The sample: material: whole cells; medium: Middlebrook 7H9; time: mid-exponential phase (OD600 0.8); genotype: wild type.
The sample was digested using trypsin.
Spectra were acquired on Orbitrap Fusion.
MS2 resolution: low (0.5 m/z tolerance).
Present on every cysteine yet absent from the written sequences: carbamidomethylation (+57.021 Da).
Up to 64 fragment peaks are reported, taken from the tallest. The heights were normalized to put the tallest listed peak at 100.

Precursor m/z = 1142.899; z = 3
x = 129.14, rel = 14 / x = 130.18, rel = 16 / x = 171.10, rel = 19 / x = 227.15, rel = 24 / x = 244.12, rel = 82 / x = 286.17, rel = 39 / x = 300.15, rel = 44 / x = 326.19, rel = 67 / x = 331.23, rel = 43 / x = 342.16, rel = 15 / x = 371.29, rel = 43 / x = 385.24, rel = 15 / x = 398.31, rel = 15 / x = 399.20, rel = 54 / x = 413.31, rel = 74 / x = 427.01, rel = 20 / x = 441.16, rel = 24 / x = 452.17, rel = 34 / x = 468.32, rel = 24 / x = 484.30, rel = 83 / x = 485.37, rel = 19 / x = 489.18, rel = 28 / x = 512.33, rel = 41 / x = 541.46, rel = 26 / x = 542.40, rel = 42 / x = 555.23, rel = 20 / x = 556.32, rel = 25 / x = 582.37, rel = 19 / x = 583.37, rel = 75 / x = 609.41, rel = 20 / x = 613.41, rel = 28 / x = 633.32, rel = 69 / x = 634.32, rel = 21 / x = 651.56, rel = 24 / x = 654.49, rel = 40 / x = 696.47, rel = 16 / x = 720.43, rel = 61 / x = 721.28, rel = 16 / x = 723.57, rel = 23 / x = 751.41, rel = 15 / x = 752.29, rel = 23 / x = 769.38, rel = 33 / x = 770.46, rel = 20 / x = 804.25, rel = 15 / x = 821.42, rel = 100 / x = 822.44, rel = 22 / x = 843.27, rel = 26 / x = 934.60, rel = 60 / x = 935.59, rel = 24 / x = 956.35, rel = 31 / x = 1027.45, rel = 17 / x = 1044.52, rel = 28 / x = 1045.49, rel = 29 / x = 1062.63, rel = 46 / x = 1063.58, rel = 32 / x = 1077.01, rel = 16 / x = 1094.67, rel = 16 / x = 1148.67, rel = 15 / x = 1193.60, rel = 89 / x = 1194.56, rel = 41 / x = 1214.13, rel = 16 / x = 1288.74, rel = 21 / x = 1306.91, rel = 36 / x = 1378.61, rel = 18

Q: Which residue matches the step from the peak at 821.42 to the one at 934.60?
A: Delta = 113.18; match: leucine or isoleucine (L/I) (residue mass 113.08).

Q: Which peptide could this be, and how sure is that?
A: VADLLAADPIDPVETGEDDLALMQLTSGSTGSPK, probability 99%

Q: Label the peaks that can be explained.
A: 129.14 y1-18; 130.18 y1-17; 171.10 b2; 227.15 y2-17; 244.12 y2; 286.17 b3; 331.23 y3; 385.24 b8^2; 399.20 b4; 489.18 y5; 512.33 b5; 583.37 b6; 633.32 y7; 634.32 y7 13C; 654.49 b7; 720.43 y8; 721.28 y8 13C; 751.41 b8-18; 769.38 b8; 770.46 b8 13C; 821.42 y9; 822.44 y9 13C; 934.60 y10; 935.59 y10 13C; 1044.52 y11-18; 1045.49 y11-17; 1062.63 y11; 1063.58 y11 13C; 1094.67 b11; 1193.60 y12; 1194.56 y12 13C; 1288.74 y13-18; 1306.91 y13

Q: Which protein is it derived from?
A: Putative ligase MSMEG_5435/MSMEI_5285 (MSMEG_5435, A0R3D6), residues 135 to 168.

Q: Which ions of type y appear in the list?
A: y2, y3, y5, y7, y8, y9, y10, y11, y12 and y13.